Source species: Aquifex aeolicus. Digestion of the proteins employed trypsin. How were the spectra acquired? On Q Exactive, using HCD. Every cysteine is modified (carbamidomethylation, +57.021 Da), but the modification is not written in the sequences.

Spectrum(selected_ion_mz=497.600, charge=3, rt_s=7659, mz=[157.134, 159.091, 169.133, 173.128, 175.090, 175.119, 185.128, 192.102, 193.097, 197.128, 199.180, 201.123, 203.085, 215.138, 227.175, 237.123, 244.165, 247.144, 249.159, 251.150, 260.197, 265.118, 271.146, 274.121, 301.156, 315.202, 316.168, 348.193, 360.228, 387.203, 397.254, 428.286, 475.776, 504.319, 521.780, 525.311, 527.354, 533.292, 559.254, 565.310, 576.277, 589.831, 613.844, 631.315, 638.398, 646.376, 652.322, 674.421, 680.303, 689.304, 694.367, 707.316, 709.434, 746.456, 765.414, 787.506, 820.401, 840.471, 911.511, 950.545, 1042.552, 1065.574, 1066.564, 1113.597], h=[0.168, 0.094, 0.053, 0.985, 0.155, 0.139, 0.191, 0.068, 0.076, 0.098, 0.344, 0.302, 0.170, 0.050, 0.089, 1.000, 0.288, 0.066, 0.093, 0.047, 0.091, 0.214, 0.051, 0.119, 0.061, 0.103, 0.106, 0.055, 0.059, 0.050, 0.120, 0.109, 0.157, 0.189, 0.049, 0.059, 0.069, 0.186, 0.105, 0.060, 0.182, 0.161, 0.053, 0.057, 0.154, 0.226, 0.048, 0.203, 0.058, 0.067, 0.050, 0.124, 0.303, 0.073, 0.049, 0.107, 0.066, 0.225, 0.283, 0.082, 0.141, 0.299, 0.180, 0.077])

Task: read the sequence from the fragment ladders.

The precursor ion (m/z 497.600, charge 3+) has a neutral mass of 1489.778 Da.

y series, read from the C-terminus, starting from water plus a proton (19.018):
y2 260.197: +241.179 = a gap (could be K + L/I, in either order)
y3 397.254: +137.057 = H
y4 525.311: +128.057 = Q
y5 638.398: +113.087 = L/I
y6 709.434: +71.036 = A
y7 840.471: +131.037 = M
y8 911.511: +71.040 = A
y9 1042.552: +131.041 = M
y10 1113.597: +71.045 = A
From the final y ion to the whole peptide (MH+): 377.19 = unidentified residues

Result: [gap 377.19]AMAMALQH[gap 241.179], incomplete where a mass is shown. Read L as L or I.

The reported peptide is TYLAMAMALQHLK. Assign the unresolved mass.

Gap 377.19 -> TYL (377.195)
Gap 241.179 -> LK (241.179)
Peptide mass: 1489.779 Da (calculated).

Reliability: 0.99
Peak labels: 237.123 [a2], 260.197 [y2], 265.118 [b2], 274.121 [int AMA], 316.168 [int LAM], 348.193 [int YLA], 387.203 [int LAMA], 397.254 [y3], 521.780 [y9++], 525.311 [y4], 613.844 [y11++], 638.398 [y5], 709.434 [y6], 840.471 [y7], 911.511 [y8], 1042.552 [y9], 1113.597 [y10]